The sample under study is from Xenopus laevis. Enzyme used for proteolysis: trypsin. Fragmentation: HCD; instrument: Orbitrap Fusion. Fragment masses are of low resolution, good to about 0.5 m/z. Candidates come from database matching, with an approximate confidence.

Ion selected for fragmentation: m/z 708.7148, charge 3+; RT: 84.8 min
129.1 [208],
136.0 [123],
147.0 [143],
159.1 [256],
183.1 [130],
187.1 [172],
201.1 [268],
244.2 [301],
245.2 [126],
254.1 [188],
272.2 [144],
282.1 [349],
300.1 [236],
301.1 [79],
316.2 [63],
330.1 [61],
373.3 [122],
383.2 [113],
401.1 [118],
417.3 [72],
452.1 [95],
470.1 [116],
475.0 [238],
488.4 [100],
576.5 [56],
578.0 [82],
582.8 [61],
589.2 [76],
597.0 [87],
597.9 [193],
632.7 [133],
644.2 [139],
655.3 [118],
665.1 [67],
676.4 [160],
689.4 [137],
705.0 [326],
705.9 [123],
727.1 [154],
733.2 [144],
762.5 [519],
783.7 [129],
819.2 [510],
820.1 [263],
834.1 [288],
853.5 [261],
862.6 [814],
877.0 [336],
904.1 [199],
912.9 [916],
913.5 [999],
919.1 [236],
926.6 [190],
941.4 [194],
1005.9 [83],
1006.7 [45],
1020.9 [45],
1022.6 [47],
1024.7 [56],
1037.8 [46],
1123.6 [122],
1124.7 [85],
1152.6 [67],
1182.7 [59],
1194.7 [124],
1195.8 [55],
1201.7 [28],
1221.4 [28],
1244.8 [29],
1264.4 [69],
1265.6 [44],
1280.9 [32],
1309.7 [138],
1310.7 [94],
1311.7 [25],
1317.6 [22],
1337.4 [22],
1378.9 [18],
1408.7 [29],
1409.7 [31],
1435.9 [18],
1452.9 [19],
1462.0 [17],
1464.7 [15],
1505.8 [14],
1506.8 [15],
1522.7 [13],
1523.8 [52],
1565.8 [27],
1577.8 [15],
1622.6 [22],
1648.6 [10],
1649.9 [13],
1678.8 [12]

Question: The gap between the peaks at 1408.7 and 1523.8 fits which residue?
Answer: The difference is 115.1, which corresponds to aspartate (D), residue mass 115.0.

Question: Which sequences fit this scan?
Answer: [Acetyl]-ASVTSIDVDATQHLRDILK
How sure: 99%

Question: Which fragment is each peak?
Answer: y1-H2O = 129.1, y1 = 147.0, b2-H2O = 183.1, y3(2+) = 187.1, b2 = 201.1, a3 = 272.2, b3-H2O = 282.1, b3 = 300.1, y3 = 373.3, b4-H2O = 383.2, b4 = 401.1, y4 = 488.4, y10(2+) = 597.9, y5 = 644.2, y11(2+) = 655.3, y12(2+) = 705.0, y13(2+) = 762.5, y14(2+) or b15(2+) = 819.2, y15-H2O(2+) = 853.5, y15(2+) = 862.6, y16-H2O(2+) = 904.1, y16(2+) = 912.9, y18(2+) = 1005.9, y8 = 1022.6, y9 = 1123.6, y9 isotope = 1124.7, y10 = 1194.7, y10 isotope = 1195.8, y11 = 1309.7, y11 isotope = 1310.7, y12 = 1408.7, y12 isotope = 1409.7, y13 = 1523.8